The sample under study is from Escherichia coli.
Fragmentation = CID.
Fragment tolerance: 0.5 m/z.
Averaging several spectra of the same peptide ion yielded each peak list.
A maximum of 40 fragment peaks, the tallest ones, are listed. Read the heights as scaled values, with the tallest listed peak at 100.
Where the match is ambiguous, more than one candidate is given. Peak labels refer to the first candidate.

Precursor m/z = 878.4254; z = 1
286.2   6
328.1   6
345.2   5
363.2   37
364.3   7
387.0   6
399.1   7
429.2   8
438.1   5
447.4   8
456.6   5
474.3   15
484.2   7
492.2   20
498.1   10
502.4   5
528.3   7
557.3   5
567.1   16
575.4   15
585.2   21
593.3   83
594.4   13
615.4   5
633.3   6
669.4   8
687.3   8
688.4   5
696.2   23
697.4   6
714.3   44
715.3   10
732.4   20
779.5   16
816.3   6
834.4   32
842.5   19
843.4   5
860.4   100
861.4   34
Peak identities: 363.2 -> y3, 492.2 -> y4, 593.3 -> y5, 779.5 -> y6, 732.4 -> b6, 474.3 -> y4-H2O, 585.2 -> b5-H2O, 714.3 -> b6-H2O, 575.4 -> a5 or y5-H2O, 860.4 -> precursor-H2O, 364.3 -> y3 isotope, 594.4 -> y5 isotope, 715.3 -> b6-H2O isotope
Candidate sequences:
1) VWTESEK	0.99
Theoretical neutral mass: 877.4181 Da
Bonds covered: 5 of 6
From protein: Putative monooxygenase YdhR (ydhR, P0ACX3)
Location: 40-46
Organism: Escherichia coli
Order not fixed by the main ion series: S5-E6